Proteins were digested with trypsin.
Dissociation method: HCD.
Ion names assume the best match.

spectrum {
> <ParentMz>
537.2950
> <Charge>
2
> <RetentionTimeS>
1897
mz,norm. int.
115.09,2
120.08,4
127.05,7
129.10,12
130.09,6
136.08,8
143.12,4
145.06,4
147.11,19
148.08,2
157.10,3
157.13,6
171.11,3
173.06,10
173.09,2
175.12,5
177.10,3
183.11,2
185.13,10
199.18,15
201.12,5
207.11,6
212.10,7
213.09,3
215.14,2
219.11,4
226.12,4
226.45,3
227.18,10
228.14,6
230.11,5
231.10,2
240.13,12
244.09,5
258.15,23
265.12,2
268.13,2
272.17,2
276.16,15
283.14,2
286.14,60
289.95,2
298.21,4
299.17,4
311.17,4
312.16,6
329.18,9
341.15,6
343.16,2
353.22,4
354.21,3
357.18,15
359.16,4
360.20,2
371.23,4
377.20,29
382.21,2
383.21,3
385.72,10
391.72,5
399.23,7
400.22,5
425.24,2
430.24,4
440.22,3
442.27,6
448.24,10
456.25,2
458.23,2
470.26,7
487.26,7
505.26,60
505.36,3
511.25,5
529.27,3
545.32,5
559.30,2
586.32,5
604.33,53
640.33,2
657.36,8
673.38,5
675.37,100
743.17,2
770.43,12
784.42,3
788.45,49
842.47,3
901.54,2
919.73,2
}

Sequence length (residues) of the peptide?
The peptide is 11 residues long.

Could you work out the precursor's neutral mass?
1072.575 Da = 2 × (m/z − 1.00728).

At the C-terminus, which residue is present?
That is lysine (K).

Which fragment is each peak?
y1 +K 147.11
y2 +E 276.16
y3 +T 377.20
y4 +A 448.24
y5 +G 505.26
y6 +V 604.33
y7 +A 675.37
y8 +L 788.45
y9 +I 901.54
b2 +GD 173.06
b3 +I 286.14
b4 +L 399.23
b5 +A 470.26
y1-H2O 129.10
y1-NH3 130.09
y4-H2O 430.24
y5-H2O 487.26
y6-H2O 586.32
y7-H2O 657.36
y7-H2O++ 329.18
y9-H2O++ 442.27
b3-H2O 268.13
a2 145.06
a3 258.15
a4 371.23
internal AV-CO 143.12
internal VG 157.10
internal LA-CO 157.13
internal AV 171.11
internal AT 173.09
internal LA 185.13
internal IL-CO 199.18
internal GAT-H2O 212.10
internal TE-H2O 213.09
internal IL 227.18
internal AVG 228.14
internal GAT 230.11
internal TE 231.10
internal ILA 298.21
internal AVGA 299.17
internal GATE 359.16

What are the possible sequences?
* GDILAVGATEK - secure

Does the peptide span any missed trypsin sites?
No, none.

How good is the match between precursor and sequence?
The computed m/z is 537.2955; the error is therefore -0.9 ppm.